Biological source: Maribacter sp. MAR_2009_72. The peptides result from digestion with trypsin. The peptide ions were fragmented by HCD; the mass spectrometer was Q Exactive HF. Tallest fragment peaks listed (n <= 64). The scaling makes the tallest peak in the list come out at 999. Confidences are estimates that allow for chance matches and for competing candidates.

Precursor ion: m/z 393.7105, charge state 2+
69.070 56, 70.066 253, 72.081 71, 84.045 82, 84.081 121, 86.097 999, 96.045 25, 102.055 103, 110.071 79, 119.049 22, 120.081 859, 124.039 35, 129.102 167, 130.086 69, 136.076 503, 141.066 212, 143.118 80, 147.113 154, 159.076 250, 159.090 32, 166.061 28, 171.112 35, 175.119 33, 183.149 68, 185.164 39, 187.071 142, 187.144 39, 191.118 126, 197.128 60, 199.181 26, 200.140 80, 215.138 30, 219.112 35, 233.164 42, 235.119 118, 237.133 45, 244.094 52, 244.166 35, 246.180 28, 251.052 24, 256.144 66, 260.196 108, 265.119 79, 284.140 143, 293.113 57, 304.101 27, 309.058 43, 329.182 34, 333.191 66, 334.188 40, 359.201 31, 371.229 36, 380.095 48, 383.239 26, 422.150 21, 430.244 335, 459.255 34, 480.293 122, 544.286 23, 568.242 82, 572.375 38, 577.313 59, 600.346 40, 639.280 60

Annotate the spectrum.
y1 +K 147.113; y2 +W 333.191; y3 +P 430.244; y5 +GI 600.346; b2 +GE 187.071; b3 +G 244.094; y1-H2O 129.102; y1-NH3 130.086; a2 159.076; immonium P 70.066; immonium E-H2O 84.045; immonium K-NH3 84.081; immonium L/I 86.097; immonium E 102.055; immonium W 159.090

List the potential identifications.
GEGIPWK
Confidence: 95%

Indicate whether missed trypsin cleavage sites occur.
No missed sites.

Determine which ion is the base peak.
m/z 86.097 represents immonium L/I, namely the immonium ion of leucine or isoleucine.

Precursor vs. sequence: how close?
Error in ppm: -0.9 (calculated m/z 393.7109).

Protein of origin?
Energy-dependent translational throttle protein EttA (ettA, A0A1H4QLP4, Maribacter dokdonensis), residues 244 to 250 (shared; other genes: 1).